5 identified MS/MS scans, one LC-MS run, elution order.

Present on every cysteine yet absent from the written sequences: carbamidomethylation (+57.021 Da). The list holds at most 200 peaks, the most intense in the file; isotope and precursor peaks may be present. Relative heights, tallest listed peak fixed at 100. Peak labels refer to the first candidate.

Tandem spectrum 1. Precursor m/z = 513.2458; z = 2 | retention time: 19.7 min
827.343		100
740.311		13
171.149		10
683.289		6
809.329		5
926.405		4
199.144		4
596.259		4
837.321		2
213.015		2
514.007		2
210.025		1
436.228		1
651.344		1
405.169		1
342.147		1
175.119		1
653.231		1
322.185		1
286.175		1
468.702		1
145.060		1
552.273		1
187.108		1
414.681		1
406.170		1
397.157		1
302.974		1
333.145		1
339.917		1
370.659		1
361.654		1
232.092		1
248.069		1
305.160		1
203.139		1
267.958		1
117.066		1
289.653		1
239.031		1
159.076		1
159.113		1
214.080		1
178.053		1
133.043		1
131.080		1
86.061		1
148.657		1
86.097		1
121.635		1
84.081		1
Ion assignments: y(1) at 175.119; y(2) at 322.185; y(3) at 436.228; y(4) at 596.259; y(5) at 683.289; y(5)++ at 342.147; y(6) at 740.311; y(6)++ at 370.659; y(7) at 827.343; y(8) at 926.405; b(2) at 199.144; b(3) at 286.175; y(2)-NH3 at 305.160; y(5)-H2O++ at 333.145; y(6)-H2O++ at 361.654; y(7)-H2O at 809.329; y(7)-H2O++ at 405.169; a(2) at 171.149; internal SG-CO at 117.066; internal SG at 145.060; internal VS-CO at 159.113; internal VS at 187.108; internal SGS-H2O at 214.080; internal SGS at 232.092; internal SC at 248.069; imm(C(cam)) at 133.043
Likeliest peptide: VVSGSCNFR
Probability correct: 99%
Mass error: +1.0 ppm

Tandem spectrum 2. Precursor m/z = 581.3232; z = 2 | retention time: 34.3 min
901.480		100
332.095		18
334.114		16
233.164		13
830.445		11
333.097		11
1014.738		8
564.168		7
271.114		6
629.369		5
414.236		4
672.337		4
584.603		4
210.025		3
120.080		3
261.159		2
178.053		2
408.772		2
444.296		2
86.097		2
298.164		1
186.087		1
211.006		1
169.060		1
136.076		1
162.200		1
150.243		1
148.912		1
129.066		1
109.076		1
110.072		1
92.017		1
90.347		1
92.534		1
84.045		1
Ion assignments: y(6) at 629.369; y(8) at 830.445; y(9) at 901.480; b(2) at 261.159; a(2) at 233.164; internal NA at 186.087; imm(L/I) at 86.097; imm(F) at 120.080
Likeliest peptide: FIASNGLNAVR
Probability correct: 90%
Mass error: +1.4 ppm

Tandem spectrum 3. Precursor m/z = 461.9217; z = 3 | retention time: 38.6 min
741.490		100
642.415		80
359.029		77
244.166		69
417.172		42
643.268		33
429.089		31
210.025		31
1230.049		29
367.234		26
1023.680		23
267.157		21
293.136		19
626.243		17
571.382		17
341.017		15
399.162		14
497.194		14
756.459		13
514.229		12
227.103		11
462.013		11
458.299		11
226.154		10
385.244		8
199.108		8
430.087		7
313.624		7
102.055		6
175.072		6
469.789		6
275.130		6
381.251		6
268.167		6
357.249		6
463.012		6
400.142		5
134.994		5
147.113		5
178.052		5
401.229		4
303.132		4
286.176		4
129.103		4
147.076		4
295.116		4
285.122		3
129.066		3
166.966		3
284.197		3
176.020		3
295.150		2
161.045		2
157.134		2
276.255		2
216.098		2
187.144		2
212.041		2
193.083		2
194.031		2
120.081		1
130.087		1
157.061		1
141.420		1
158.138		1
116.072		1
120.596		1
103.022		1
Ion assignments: y(1) at 147.113; y(2) at 244.166; y(3) at 357.249; y(4) at 458.299; y(5) at 571.382; y(6) at 642.415; y(7) at 741.490; b(2) at 175.072; b(4) at 303.132; b(5) at 417.172; b(6) at 514.229; b(7) at 643.268; y(1)-H2O at 129.103; y(1)-NH3 at 130.087; y(2)-H2O at 226.154; b(2)-H2O at 157.061; b(4)-H2O at 285.122; b(5)-H2O at 399.162; b(5)-NH3 at 400.142; b(6)-NH3 at 497.194; b(7)-NH3 at 626.243; a(2) at 147.076; internal GA at 129.066; internal PE-CO at 199.108; internal SGA at 216.098; internal PE at 227.103; internal AIT-H2O at 268.167; internal VAI at 284.197; internal AIT at 286.176; internal VAIT at 385.244; imm(E) at 102.055
Likeliest peptide: SSGANPEVAITIPK
Probability correct: 99%
Mass error: +2.0 ppm

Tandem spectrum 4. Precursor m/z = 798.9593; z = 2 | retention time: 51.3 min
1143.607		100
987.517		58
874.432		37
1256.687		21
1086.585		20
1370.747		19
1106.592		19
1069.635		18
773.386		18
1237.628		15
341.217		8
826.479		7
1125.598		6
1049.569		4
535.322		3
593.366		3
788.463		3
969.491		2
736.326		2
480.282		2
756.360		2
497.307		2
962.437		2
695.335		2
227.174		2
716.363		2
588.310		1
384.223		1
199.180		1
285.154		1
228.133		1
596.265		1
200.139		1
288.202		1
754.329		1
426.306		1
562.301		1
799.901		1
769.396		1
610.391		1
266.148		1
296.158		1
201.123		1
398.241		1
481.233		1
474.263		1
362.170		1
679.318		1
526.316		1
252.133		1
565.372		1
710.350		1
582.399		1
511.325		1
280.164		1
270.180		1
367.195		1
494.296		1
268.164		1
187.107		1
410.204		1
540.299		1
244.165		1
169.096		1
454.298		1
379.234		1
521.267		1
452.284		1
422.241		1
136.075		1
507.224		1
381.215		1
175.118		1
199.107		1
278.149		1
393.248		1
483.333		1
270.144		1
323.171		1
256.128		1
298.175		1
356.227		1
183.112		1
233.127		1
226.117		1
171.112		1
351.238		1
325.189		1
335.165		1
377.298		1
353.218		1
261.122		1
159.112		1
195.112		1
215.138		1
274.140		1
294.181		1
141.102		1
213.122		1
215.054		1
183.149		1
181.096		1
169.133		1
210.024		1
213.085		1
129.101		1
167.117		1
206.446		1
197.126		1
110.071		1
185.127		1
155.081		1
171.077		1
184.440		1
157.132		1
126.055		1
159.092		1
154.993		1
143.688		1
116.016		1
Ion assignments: y(1) at 175.118; y(2) at 288.202; y(4) at 474.263; y(5) at 588.310; y(6) at 716.363; y(7) at 773.386; y(8) at 874.432; y(9) at 987.517; y(10) at 1086.585; y(11) at 1143.607; y(12) at 1256.687; b(2) at 227.174; b(3) at 341.217; b(4) at 454.298; b(5) at 511.325; b(6) at 610.391; y(7)-NH3 at 756.360; y(11)-H2O at 1125.598; b(5)-NH3 at 494.296; b(6)-NH3 at 593.366; a(2) at 199.180; a(4) at 426.306; internal IG at 171.112; internal LT-H2O at 197.126; internal IN-CO at 200.139; internal LT at 215.138; internal IN at 228.133; internal IGV at 270.180; internal NIG at 285.154; internal NIGV at 384.223; internal INIG at 398.241
Likeliest peptide: LINIGVLTGQNGEIR
Probability correct: 99%
Mass error: +2.8 ppm
Probable co-eluting peptide: TPYMGGGFGATALLSR/2 at m/z 799.90, with b(2) at 199.107; b(3) at 362.170; y(8) at 788.463; y(11) at 1049.569; y(12) at 1106.592; y(13) at 1237.628

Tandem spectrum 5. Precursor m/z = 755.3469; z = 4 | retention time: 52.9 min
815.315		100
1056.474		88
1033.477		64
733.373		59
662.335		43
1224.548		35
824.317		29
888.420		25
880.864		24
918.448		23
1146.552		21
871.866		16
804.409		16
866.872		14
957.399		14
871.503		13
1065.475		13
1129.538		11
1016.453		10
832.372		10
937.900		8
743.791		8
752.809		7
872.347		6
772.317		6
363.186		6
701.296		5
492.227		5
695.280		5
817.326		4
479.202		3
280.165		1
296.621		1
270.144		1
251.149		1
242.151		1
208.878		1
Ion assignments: y(3) at 363.186; y(4) at 492.227; y(6) at 662.335; y(7) at 733.373; y(8) at 804.409; y(9) at 918.448; y(10) at 1033.477; y(11) at 1146.552; b(2) at 251.149; b(7) at 957.399; b(7)++ at 479.202; b(8) at 1056.474; y(10)-NH3 at 1016.453; y(11)-NH3 at 1129.538; b(14)-NH3++ at 815.315
Likeliest peptide: LHFHDCFVNGCDGSLLLDNAAGIESEK
Probability correct: 90%
Mass error: -2.1 ppm

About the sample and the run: The peptides come from proteins digested with trypsin. The instrument in this experiment was Q Exactive.